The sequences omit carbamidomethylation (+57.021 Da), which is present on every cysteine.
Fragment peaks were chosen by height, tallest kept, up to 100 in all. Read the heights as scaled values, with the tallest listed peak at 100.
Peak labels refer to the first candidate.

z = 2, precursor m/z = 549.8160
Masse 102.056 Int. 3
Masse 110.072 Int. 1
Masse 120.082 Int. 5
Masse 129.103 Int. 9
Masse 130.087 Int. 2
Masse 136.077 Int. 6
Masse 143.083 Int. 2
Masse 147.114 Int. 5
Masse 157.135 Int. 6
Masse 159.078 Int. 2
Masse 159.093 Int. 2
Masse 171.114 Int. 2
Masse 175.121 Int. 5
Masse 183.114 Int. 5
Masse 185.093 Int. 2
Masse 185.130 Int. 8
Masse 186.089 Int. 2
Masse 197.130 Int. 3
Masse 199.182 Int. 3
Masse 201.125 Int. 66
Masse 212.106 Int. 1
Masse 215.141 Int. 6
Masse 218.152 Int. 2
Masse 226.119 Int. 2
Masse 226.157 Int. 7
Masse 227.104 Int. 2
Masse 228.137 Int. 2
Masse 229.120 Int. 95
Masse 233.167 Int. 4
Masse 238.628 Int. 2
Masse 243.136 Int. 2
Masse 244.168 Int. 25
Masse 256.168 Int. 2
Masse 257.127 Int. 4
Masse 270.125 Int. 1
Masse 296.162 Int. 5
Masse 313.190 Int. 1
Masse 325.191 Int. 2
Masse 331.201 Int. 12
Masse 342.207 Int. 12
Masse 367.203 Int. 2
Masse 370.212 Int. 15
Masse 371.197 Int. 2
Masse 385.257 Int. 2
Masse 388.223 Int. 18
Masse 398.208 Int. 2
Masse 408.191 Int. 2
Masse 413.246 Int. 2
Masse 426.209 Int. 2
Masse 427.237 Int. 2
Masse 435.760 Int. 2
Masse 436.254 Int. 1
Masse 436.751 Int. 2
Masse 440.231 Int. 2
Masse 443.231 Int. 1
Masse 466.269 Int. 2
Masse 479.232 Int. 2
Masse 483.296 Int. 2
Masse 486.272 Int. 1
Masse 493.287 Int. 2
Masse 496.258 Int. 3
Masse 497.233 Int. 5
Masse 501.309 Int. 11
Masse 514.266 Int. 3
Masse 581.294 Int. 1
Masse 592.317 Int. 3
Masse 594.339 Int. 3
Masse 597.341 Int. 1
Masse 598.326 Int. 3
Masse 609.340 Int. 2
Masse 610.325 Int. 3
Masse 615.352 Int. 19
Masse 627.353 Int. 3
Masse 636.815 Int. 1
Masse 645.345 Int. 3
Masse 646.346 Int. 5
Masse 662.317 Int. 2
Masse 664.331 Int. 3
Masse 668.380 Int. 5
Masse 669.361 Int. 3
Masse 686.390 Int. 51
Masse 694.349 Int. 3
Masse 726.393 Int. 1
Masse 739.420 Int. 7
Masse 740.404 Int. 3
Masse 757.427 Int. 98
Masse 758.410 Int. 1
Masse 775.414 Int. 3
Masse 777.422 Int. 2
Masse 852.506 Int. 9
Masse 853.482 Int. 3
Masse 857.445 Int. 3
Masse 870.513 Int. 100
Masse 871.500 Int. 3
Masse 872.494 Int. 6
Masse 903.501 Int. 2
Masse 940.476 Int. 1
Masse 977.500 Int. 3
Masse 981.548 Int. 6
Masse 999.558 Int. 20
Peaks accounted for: {"102.056": "imm(E)", "129.103": "y1-H2O", "130.087": "y1-NH3", "143.083": "internal AA", "147.114": "y1", "157.135": "internal IA-CO", "171.114": "internal IG", "185.093": "internal SP", "185.130": "internal IA", "186.089": "internal AN", "201.125": "a2", "215.141": "internal EI-CO", "226.157": "y2-H2O", "228.137": "internal NI", "229.120": "b2", "243.136": "internal EI", "244.168": "y2", "256.168": "internal IAA", "257.127": "internal AAN", "313.190": "y3-H2O", "331.201": "y3", "342.207": "b3", "370.212": "y4-H2O", "371.197": "y4-NH3", "388.223": "y4", "413.246": "b4", "435.760": "y9^2", "466.269": "b5-H2O", "483.296": "y5-H2O", "501.309": "y5", "581.294": "b6-NH3", "597.341": "y6-H2O", "598.326": "b6", "615.352": "y6", "668.380": "y7-H2O", "669.361": "y7-NH3", "686.390": "y7", "739.420": "y8-H2O", "740.404": "y8-NH3", "757.427": "y8", "852.506": "y9-H2O", "853.482": "y9-NH3", "870.513": "y9", "981.548": "y10-H2O", "999.558": "y10"}
Call: VEIAANIGSPK
Match confidence: 99%
Modified residues: none
Calculated mass: 1097.6081 Da
Explained intensity: 82%
Cleavages seen: 10 of 10
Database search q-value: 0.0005
Measured neutral mass: 1097.617 Da
Order taken from the database: none

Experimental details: Proteins were proteolysed with trypsin. Run on Orbitrap Fusion Lumos, fragmented with HCD.